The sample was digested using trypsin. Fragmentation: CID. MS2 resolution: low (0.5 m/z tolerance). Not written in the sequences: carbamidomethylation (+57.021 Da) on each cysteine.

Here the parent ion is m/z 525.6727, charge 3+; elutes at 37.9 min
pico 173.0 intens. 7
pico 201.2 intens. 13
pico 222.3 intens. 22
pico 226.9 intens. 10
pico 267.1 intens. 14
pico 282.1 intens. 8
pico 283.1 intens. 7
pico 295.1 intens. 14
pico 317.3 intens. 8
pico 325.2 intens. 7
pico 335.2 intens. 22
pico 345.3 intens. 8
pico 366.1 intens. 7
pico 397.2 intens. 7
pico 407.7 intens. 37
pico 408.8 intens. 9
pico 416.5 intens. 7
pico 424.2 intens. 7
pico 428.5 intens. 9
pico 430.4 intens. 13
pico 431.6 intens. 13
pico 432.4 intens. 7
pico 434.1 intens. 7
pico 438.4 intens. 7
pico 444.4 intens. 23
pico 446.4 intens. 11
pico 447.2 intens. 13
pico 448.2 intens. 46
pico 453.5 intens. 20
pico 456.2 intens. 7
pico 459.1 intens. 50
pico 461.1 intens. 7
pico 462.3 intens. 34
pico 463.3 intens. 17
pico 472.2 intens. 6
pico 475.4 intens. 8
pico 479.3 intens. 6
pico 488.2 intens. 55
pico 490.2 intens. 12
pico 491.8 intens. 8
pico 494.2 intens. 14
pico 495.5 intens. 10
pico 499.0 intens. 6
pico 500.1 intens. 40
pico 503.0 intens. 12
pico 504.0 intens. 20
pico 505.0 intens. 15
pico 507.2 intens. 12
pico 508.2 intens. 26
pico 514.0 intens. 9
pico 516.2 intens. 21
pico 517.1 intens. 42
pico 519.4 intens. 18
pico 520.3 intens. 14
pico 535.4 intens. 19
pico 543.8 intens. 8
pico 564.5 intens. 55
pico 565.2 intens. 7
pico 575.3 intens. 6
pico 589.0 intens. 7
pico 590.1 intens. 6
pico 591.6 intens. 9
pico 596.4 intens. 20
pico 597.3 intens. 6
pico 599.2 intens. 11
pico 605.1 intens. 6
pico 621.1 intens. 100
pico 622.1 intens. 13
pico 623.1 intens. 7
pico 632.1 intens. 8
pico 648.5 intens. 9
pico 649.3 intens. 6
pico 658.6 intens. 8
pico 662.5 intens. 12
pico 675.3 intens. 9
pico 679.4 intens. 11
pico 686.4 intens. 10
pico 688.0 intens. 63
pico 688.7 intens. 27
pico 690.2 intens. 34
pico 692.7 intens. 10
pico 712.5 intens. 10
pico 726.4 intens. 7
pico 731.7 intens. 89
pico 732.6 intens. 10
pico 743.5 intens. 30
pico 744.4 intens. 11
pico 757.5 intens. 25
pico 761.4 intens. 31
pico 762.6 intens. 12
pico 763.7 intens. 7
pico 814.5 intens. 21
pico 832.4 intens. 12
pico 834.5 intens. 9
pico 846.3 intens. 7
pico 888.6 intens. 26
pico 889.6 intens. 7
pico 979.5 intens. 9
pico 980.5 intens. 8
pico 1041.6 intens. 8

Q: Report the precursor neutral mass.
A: In daltons, 1573.996, from (m/z − 1.00728) × 3.

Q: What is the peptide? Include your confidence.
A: ISK[Label:13C(6)]ISPEAFK[Label:13C(6)]PLVK[Label:13C(6)]
Conf.: 99%
Other candidates: none found

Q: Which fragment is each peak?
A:
* 621.1 = y11^2
* 731.7 = y13^2
* 688.0 = y12^2
* 488.2 = y13^3
* 564.5 = y10^2
* 459.1 = y12^3
* 448.2 = b4
* 407.7 = y7^2
* 462.3 = y4
* 761.4 = b7
* 743.5 = y6
* 335.2 = b3
* 814.5 = y7
* 596.4 = y5
* 535.4 = b5
* 832.4 = b8
* 662.5 = b12^2
* 490.2 = b9^2
* 744.4 = y6 M+1
* 979.5 = b9
* 173.0 = a2
* 726.4 = y6-NH3
* 472.2 = y8^2
* 597.3 = y5 M+1

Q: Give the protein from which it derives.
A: Decorin (Dcn, P28654), residues 112 to 125.

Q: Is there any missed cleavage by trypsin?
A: No, none.

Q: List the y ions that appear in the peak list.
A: y4, y5, y6, y7, y8, y10, y11, y12 and y13.

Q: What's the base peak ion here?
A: At m/z 621.1: y11^2, corresponding to the last 11 residues (ISPEAFKPLVK), charge 2+.